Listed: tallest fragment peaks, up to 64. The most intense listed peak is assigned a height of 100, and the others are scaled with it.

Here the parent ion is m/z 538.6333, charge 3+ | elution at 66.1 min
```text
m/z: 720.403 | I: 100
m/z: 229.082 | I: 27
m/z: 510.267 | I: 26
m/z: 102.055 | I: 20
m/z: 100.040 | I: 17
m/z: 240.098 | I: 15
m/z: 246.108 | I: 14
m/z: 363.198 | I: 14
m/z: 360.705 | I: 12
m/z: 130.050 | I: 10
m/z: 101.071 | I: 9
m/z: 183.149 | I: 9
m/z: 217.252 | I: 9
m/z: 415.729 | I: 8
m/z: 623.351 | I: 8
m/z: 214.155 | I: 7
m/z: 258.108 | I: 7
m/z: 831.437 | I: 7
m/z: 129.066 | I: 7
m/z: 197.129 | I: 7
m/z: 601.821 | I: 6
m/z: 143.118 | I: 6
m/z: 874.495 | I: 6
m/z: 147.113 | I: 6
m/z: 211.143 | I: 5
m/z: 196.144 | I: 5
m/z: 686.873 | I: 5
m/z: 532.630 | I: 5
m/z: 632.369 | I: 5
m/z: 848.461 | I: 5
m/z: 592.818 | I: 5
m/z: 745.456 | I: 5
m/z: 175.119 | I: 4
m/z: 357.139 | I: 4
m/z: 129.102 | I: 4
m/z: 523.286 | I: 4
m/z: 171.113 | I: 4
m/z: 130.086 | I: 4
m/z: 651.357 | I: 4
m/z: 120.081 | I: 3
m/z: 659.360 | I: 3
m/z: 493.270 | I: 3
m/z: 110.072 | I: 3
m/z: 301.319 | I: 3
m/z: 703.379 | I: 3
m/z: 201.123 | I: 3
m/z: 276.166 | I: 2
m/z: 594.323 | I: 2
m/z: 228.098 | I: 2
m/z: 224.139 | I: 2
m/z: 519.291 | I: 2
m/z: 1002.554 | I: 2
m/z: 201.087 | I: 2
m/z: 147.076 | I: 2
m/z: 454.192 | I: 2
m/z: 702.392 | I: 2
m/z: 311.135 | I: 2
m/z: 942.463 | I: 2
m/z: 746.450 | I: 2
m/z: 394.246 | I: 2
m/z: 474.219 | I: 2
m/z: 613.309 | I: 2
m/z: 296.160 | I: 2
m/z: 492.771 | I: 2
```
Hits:
* QIAVEAQEILRTDK [99%]
Modified residues: none | Molecular formula: C69H120N20O24 | Calculated monoisotopic mass: 1612.8784 Da | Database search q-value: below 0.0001
Matched peaks: 147.113 [y1 +K], 519.291 [y4 +RTD], 632.369 [y5 +L], 745.456 [y6 +I], 874.495 [y7 +E], 1002.554 [y8 +Q], 601.821 [y10++ +EA], 651.357 [y11++ +V], 686.873 [y12++ +A], 129.102 [y1-H2O], 130.086 [y1-NH3], 492.771 [y8-H2O++], 493.270 [y8-NH3++], 592.818 [y10-H2O++], 224.139 [b2-H2O], 296.160 [b3-NH3], 394.246 [b4-H2O], 523.286 [b5-H2O], 594.323 [b6-H2O], 101.071 [a1], 214.155 [a2], 532.630 [p-H2O+++], 102.055 [imm(E)]

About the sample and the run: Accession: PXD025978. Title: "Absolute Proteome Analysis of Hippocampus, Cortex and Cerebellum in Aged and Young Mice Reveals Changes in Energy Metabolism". The sample is from Mus musculus. Sample conditions: strain: C57BL/10J; extract: SDS lysate, MED FASP LysC and trypsin digest. Proteolysis was carried out with trypsin. The peptide ions were fragmented by HCD; the mass spectrometer was Q Exactive HF.